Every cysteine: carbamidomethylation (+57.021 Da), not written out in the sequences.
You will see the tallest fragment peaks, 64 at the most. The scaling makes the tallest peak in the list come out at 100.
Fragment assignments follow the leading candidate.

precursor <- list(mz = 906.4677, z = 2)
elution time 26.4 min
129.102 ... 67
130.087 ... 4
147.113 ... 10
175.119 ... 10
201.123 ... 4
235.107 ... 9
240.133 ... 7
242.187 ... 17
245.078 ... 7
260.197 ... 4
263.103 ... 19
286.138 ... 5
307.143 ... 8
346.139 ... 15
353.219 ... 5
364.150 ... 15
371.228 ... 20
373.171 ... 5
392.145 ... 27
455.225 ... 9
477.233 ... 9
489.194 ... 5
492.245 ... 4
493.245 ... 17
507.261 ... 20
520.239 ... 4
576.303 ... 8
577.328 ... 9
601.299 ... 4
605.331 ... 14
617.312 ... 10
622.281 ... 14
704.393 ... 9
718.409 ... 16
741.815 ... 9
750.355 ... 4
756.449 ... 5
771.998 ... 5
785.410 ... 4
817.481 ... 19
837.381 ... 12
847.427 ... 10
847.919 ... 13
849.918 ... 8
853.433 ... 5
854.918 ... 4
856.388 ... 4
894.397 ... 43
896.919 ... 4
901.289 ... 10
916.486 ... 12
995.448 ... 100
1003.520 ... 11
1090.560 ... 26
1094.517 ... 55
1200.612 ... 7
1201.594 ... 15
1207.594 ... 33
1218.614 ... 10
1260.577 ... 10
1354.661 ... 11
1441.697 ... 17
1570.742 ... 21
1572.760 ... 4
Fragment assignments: 147.113 is y1 | 507.261 is y4 | 622.281 is y5 | 750.355 is y6 | 837.381 is y7 | 894.397 is y8 | 995.448 is y9 | 1094.517 is y10 | 1207.594 is y11 | 1354.661 is y12 | 1441.697 is y13 | 1570.742 is y14 | 849.918 is y15^2 | 242.187 is b2 | 371.228 is b3 | 605.331 is b5 | 718.409 is b6 | 817.481 is b7 | 129.102 is y1-H2O | 130.087 is y1-NH3 | 353.219 is b3-H2O | 201.123 is int. VT | 235.107 is int. SF | 346.139 is int. ESF-H2O | 364.150 is int. ESF | 477.233 is int. ESFL | 492.245 is int. KESF
ID: LKESFLVTGSQDCTVK - 99%
Modifications: only the fixed ones; Molecular formula: C78H130N20O27S; Theoretical neutral mass: 1810.9135 Da; Mass error: +4.1 ppm; Taxon: Homo sapiens; Observed mass: 1810.921 Da; Residues whose order the peaks leave open: C13-V15

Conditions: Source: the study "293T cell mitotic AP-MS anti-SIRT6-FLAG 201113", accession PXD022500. Species: Homo sapiens. Experimental condition: strain: HEK293T; material: cells; treatment: paclitaxel (mitotic arrest); time: mitosis; medium: DMEM with 10% fetal bovine serum; extract: anti-FLAG immunoprecipitation, in-gel digest. Digestion: trypsin. Fragmentation by HCD; spectra measured on Q Exactive HF.